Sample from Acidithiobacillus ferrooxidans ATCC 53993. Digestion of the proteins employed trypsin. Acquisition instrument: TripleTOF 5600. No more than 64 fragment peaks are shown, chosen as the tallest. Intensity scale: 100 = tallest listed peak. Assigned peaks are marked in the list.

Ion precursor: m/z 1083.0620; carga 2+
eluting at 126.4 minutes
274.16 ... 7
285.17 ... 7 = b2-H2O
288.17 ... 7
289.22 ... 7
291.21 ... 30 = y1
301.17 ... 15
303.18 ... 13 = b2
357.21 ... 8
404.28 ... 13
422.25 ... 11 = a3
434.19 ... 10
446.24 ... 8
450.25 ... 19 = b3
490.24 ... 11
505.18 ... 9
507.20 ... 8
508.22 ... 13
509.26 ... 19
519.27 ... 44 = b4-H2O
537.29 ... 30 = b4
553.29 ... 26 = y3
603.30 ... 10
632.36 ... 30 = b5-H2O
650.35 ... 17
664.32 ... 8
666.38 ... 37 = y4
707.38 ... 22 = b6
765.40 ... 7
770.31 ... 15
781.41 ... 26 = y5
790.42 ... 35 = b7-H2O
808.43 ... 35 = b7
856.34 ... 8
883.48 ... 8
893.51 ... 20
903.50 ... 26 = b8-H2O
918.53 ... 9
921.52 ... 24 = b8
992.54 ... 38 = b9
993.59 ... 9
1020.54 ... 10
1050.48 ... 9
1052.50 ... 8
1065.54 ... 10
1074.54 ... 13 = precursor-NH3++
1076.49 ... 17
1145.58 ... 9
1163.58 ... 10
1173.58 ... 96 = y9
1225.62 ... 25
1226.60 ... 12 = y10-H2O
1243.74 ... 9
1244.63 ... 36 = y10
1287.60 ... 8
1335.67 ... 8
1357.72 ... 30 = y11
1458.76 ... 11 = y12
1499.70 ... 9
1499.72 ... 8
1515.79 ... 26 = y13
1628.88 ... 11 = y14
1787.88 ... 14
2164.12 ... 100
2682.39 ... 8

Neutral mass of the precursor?
First m/z − 1.00728, then × 2: 2164.109 Da.

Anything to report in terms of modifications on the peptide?
Yes, this peptide has an iTRAQ 4-plex tag on the N-terminus, methylthio (MMTS) blocking on C16 and an iTRAQ 4-plex tag on K18.

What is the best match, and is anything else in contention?
#1 [iTRAQ4plex]-GTFSLGTLAPGTHDIC[Methylthio]IK[iTRAQ4plex] 0.99

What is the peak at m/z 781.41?
The ion at m/z 781.41 is y5, corresponding to the last 5 residues (DICIK), charge 1+.

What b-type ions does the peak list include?
b2, b3, b4, b6, b7, b8 and b9.

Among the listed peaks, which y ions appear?
y1, y3, y4, y5, y9, y10, y11, y12, y13 and y14.

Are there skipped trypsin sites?
No missed cleavages.